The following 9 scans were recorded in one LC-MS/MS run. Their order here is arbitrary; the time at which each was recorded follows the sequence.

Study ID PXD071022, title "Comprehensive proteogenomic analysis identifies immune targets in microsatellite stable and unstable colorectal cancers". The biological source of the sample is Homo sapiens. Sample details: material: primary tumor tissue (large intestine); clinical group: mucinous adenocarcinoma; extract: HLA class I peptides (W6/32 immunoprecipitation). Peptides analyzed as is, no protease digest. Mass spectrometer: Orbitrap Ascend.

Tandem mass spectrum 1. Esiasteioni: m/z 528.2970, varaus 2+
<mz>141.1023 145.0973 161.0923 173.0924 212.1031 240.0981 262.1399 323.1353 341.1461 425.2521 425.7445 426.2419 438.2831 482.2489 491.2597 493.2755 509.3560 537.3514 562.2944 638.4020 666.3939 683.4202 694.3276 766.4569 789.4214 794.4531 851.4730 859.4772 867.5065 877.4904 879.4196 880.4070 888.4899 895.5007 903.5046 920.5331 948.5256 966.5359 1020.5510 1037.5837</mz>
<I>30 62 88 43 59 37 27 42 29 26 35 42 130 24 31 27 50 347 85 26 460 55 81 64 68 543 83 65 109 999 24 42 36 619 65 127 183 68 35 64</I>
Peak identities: 145.0973 int TA-CO | 161.0923 y2 | 173.0924 int TA | 262.1399 y3 | 438.2831 b4 | 509.3560 a5 | 537.3514 b5 | 638.4020 a6 | 666.3939 b6 | 766.4569 a7 | 794.4531 b7 | 867.5065 a8 | 877.4904 b8-H2O | 895.5007 b8 | 948.5256 b9-H2O | 966.5359 b9
Possible identities:
- RPALVEQTAA [almost certain]
Another precursor seems to contribute: APVNIAGSRTA [z=2] - 491.2597 y5 | 562.2944 y6 | 789.4214 y8 | 888.4899 y9
tR = 34.8 min

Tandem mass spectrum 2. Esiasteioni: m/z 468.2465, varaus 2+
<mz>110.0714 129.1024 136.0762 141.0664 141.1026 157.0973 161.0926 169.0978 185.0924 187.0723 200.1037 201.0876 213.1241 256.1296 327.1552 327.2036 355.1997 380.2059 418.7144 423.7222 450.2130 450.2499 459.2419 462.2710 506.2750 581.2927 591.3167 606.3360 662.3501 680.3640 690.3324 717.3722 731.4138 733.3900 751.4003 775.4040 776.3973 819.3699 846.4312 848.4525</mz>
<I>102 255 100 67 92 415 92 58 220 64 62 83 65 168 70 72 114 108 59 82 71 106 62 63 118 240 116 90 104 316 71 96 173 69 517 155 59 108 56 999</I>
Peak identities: 136.0762 imm Y | 141.1026 int PA-CO | 157.0973 a2 | 161.0926 y2 | 169.0978 int PA | 185.0924 b2 | 201.0876 int EA | 256.1296 b3 | 327.2036 a4 | 355.1997 b4 | 423.7222 b8^2+ | 459.2419 p-H2O^2+ | 462.2710 int AVKY | 581.2927 y5 | 662.3501 y6-H2O | 680.3640 y6 | 733.3900 y7-H2O | 751.4003 y7 | 775.4040 b7 | 846.4312 b8 | 848.4525 y8
Possible identities:
- SPAVKYEAA [almost certain]
tR = 29.9 min

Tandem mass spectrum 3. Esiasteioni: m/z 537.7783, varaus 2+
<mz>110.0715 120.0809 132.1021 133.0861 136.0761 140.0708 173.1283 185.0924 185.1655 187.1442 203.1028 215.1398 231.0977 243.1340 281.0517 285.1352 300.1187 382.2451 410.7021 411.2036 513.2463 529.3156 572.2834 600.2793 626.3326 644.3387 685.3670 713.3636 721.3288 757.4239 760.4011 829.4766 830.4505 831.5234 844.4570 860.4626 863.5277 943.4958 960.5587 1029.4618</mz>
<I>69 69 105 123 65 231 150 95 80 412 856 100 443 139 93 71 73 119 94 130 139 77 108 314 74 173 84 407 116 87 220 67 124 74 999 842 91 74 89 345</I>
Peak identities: 110.0715 imm H | 120.0809 imm F | 132.1021 y1 | 203.1028 a2 | 231.0977 b2 | 300.1187 b3-H2O | 382.2451 y3 | 513.2463 int LDFH | 529.3156 y4 | 626.3326 y5-H2O | 644.3387 y5 | 757.4239 y6 | 844.4570 y7
Possible identities:
- TESLDFHLI [almost certain]
tR = 100.1 min

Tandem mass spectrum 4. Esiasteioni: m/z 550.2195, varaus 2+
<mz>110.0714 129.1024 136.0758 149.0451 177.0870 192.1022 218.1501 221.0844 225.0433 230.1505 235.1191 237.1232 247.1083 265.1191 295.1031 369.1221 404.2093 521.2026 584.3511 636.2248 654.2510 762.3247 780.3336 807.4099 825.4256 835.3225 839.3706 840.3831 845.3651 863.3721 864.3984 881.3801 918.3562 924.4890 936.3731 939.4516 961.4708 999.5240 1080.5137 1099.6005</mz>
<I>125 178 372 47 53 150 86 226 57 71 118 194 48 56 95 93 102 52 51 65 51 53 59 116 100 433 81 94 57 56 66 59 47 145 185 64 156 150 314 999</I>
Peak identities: 110.0714 imm H | 136.0758 imm Y | 237.1232 a2 | 247.1083 b2-H2O | 265.1191 b2 | 521.2026 y4 | 636.2248 y5 | 835.3225 y7 | 918.3562 b8 | 936.3731 y8
Possible identities:
- YTAQDHSDY [almost certain]
tR = 25.3 min

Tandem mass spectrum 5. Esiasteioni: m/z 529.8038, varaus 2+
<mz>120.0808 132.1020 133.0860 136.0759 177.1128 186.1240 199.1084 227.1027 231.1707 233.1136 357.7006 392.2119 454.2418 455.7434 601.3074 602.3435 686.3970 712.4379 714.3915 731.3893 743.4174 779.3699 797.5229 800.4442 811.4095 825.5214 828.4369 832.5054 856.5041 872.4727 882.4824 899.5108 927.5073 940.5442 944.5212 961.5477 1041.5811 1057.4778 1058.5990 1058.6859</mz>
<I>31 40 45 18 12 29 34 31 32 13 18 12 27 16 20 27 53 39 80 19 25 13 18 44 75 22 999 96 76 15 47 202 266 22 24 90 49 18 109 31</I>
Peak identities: 120.0808 imm F | 132.1020 y1 | 199.1084 a2 | 227.1027 b2 | 231.1707 y2 | 357.7006 b6^2+ | 454.2418 b4 | 455.7434 b8-NH3^2+ | 601.3074 b5 | 686.3970 a6 | 714.3915 b6 | 800.4442 a7 | 811.4095 b7-NH3 | 828.4369 b7 | 832.5054 y7 | 899.5108 a8 | 927.5073 b8 | 944.5212 y8-NH3 | 961.5477 y8 | 1058.5990 p
Possible identities:
- PEARFLNVI [almost certain]
tR = 90.2 min

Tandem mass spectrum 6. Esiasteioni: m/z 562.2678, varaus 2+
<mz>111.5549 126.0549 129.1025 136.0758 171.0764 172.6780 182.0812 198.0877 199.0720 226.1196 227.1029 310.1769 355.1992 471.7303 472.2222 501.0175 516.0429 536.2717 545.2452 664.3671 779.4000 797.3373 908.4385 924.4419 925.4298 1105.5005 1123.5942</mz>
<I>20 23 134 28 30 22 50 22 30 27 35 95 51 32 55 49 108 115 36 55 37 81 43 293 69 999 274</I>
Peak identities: 136.0758 imm Y | 182.0812 y1 | 198.0877 b2-H2O | 199.0720 b2-NH3 | 310.1769 y2 | 355.1992 int KPE | 471.7303 b8^2+ | 536.2717 y4 | 664.3671 y5 | 779.4000 y6 | 797.3373 b7-NH3 | 908.4385 y7 | 924.4419 b8-H2O | 925.4298 b8-NH3
Possible identities:
- QSEDKPEKY [almost certain]
tR = 14.0 min

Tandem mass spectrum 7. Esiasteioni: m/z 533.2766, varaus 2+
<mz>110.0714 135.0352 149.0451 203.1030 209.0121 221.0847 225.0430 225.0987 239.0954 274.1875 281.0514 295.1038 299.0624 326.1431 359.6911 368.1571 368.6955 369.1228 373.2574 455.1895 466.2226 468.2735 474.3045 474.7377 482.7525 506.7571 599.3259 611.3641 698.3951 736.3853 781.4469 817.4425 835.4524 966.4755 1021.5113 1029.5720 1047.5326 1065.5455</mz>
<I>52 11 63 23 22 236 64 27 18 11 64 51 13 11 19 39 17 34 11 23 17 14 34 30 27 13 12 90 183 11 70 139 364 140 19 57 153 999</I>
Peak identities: 110.0714 imm H | 203.1030 a2 | 274.1875 y2 | 368.1571 b3 | 373.2574 y3 | 455.1895 b4 | 466.2226 b8-NH3^2+ | 474.3045 y4 | 474.7377 b8^2+ | 482.7525 y8^2+ | 611.3641 y5 | 698.3951 y6 | 817.4425 y7-H2O | 835.4524 y7 | 1065.5455 p
Possible identities:
- TEHSHTVRV [almost certain]
tR = 13.7 min

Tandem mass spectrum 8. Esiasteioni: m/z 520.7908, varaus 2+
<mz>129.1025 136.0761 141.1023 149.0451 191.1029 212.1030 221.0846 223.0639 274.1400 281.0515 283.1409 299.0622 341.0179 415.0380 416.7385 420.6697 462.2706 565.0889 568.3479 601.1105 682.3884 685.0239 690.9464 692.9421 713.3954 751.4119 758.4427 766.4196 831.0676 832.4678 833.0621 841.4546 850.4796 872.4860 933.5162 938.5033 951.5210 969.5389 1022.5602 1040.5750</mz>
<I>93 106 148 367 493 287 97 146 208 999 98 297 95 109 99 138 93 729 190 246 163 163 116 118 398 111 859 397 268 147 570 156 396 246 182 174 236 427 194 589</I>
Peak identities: 141.1023 a2 | 191.1029 y2 | 283.1409 b3 | 416.7385 b9-H2O^2+ | 568.3479 int PAKATV | 751.4119 b8 | 758.4427 y8 | 832.4678 b9-H2O | 850.4796 b9 | 872.4860 y9 | 933.5162 b10-H2O | 951.5210 b10 | 969.5389 y10 | 1040.5750 p
Possible identities:
- APNPAKATVTA [almost certain]
tR = 28.5 min

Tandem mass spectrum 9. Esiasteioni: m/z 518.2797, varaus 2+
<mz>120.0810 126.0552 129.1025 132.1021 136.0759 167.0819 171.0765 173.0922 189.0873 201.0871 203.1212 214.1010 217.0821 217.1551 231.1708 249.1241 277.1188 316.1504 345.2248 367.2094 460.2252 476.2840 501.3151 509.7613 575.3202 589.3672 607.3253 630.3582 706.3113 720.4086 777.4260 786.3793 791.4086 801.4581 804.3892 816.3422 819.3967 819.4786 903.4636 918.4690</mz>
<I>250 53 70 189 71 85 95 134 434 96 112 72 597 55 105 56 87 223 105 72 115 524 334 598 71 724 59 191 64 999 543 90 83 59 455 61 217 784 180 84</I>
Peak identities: 132.1021 y1 | 189.0873 a2 | 217.0821 b2 | 316.1504 b3 | 476.2840 y4 | 509.7613 p-NH3^2+ | 589.3672 y5 | 720.4086 y6 | 801.4581 y7-H2O | 819.4786 y7
Possible identities:
- SEVMLSTRI [almost certain]
tR = 67.9 min